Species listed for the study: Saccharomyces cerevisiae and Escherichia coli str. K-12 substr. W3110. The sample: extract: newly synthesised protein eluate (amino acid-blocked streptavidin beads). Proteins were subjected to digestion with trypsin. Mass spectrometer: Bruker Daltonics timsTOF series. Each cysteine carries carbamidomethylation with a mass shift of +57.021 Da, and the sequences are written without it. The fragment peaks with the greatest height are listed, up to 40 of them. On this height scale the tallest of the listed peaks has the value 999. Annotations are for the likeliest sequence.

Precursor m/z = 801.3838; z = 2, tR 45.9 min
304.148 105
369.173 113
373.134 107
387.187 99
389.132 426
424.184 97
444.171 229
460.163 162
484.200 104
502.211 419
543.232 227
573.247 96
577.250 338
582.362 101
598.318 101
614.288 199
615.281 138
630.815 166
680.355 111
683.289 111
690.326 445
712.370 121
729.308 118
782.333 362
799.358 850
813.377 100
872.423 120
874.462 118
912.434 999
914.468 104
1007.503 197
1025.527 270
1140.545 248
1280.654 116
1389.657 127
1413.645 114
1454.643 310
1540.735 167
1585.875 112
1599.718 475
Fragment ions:
  304.148 y3 +DAV
  577.250 y6 +DGT
  690.326 y7 +L
  874.462 y9 +AI
  444.171 b5
  543.232 b6 +V
  614.288 b7 +A
  799.358 b9 +NA
  912.434 b10 +I
  1025.527 b11 +L
  1140.545 b12 +D
  1413.645 b15 +GTD
  387.187 y4-18
  782.333 b9-17
  1007.503 b11-18
  373.134 internal-EAGD
  389.132 internal-DGTD
Leading candidate: AEAGDVANAILDGTDAV
Reliability: 0.99
Modified residues: none
Formula: C66H108N18O28
Mass error: -3.1 ppm
Backbone bonds with an ion: 10 of 16
Protein's organism: Escherichia coli
Order not fixed by the main ion series: A1-D5, G13-T14, A16-V17